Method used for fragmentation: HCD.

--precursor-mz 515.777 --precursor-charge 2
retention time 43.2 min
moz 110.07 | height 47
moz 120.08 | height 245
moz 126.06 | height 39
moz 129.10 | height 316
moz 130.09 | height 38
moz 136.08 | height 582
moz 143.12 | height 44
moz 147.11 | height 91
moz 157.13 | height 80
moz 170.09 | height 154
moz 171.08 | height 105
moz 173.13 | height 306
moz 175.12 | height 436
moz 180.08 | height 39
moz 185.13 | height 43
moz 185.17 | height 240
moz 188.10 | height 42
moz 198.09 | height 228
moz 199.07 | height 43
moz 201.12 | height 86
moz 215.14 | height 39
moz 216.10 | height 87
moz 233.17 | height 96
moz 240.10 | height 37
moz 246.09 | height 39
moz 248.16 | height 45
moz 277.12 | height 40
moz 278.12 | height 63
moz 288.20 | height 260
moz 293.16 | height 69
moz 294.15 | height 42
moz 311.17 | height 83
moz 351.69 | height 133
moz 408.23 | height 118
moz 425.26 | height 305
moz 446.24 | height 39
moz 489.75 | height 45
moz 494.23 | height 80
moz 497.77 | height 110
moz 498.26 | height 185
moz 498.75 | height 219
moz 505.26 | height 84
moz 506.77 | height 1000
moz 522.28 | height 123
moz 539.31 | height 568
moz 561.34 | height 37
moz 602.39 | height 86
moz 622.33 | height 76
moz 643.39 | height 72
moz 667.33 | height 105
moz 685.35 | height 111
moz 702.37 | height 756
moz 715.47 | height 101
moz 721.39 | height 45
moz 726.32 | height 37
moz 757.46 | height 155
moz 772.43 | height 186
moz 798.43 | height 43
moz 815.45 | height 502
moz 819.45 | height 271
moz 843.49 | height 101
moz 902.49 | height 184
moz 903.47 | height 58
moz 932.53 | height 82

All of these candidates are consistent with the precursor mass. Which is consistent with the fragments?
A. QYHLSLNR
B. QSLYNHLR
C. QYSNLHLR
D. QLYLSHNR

B

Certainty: confident, 99%
Fragment assignments: 175.12: y1; 288.20: y2; 425.26: y3; 539.31: y4; 702.37: y5; 351.69: y5(2+); 815.45: y6; 408.23: y6(2+); 902.49: y7; 216.10: b2; 522.28: y4-NH3; 685.35: y5-NH3; 798.43: y6-NH3; 198.09: b2-H2O; 199.07: b2-NH3; 311.17: b3-H2O; 726.32: b6-NH3; 188.10: a2; 506.77: precursor-H2O(2+); 173.13: int SL-CO; 201.12: int SL; 278.12: int YN; 110.07: imm(H); 136.08: imm(Y)